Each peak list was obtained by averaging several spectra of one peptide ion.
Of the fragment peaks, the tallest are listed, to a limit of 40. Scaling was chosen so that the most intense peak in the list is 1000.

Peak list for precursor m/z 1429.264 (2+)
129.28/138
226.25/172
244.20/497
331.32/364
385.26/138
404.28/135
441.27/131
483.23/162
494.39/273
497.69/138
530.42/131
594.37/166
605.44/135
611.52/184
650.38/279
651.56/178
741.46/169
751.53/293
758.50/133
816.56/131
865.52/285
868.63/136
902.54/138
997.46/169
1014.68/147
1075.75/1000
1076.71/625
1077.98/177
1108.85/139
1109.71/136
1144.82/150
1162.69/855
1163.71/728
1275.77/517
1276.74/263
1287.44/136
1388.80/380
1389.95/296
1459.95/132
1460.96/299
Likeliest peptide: AAILNQFQQQQQALLSPINTGVYSPK
Confidence in the match: 0.99
Molecular formula: C128H205N35O39; Calculated monoisotopic mass: 2856.5134 Da; Explained intensity: 80%; Backbone bonds with an ion: 15 of 25; Residues the ladder does not order: A1-N5, P17-I18, G21-V22, P25-K26
Peaks accounted for:
129.28/138 = y1-H2O
226.25/172 = y2-H2O
244.20/497 = y2
331.32/364 = y3
385.26/138 = unknown
404.28/135 = unknown
441.27/131 = unknown
483.23/162 = b5
494.39/273 = y4
497.69/138 = unknown
530.42/131 = unknown
594.37/166 = b6-NH3
605.44/135 = unknown
611.52/184 = b6
650.38/279 = y6
651.56/178 = unknown
741.46/169 = b7-NH3
751.53/293 = y7
758.50/133 = b7
816.56/131 = unknown
865.52/285 = y8
868.63/136 = b8-H2O
902.54/138 = unknown
997.46/169 = b9-NH3
1014.68/147 = b9
1075.75/1000 = y10
1076.71/625 = y10 isotope
1077.98/177 = unknown
1108.85/139 = unknown
1109.71/136 = unknown
1144.82/150 = y11-H2O
1162.69/855 = y11
1163.71/728 = y11 isotope
1275.77/517 = y12
1276.74/263 = y12 isotope
1287.44/136 = unknown
1388.80/380 = y13
1389.95/296 = y13 isotope
1459.95/132 = y14
1460.96/299 = unknown

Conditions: This one is from Zea mays. Tandem mass spectra were obtained by HCD. Expect fragment mass errors of up to 0.5 m/z.